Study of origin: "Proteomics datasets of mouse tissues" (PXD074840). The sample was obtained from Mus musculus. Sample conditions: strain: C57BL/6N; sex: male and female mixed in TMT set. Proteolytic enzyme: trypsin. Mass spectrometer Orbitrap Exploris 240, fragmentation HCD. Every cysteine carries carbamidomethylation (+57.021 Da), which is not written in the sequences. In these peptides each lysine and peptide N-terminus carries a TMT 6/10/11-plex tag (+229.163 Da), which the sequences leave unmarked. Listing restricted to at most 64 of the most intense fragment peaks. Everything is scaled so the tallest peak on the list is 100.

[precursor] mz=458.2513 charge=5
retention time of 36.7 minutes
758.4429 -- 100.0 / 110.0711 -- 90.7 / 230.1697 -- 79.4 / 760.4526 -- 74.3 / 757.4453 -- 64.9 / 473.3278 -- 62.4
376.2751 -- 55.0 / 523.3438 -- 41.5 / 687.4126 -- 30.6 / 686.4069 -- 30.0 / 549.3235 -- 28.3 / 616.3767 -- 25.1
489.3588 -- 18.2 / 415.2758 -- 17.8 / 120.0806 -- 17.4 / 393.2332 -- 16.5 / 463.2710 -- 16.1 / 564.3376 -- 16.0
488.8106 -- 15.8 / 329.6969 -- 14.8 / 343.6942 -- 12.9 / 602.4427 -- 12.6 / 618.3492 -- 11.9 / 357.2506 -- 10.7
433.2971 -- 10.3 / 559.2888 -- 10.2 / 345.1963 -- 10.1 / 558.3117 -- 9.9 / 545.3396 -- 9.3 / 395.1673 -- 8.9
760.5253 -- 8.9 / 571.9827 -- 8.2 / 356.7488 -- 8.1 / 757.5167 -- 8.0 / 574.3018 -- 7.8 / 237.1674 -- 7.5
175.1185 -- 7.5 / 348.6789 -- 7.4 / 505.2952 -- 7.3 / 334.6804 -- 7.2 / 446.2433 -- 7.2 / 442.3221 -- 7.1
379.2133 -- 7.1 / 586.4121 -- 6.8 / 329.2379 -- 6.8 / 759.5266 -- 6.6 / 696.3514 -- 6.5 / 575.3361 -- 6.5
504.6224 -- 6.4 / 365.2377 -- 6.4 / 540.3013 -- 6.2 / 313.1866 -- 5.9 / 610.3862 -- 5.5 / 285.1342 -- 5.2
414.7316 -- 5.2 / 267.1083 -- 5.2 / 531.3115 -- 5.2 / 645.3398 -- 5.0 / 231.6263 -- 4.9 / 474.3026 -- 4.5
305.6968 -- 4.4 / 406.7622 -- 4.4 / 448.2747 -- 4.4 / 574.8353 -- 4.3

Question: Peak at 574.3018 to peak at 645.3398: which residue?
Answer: The interval measures 71.0380 and matches alanine (A), residue mass 71.0371.

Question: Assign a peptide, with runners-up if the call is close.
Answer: DTQAMKEMHFHPK
Estimated probability: 99%

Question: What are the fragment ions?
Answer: immonium H = 110.0711, immonium F = 120.0806, whole tag = 230.1697, y2^2 = 237.1674, y3^2 = 305.6968, b1 = 345.1963, y1 = 376.2751, b2 = 446.2433, y2 = 473.3278, y8^3 = 504.6224, b6-18^2 = 558.3117, y10^3 = 571.9827, b3 = 574.3018, y3 = 610.3862, internal-MKE = 618.3492, b4 = 645.3398

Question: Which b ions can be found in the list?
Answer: b1, b2, b3 and b4.

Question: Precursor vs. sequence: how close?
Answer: The m/z calculates to 458.2517, so the error is -0.9 ppm.

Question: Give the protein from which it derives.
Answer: Pyruvate carboxylase, mitochondrial (Pc, Q05920), residues 1091 to 1103; it is shared, with other genes numbering 1.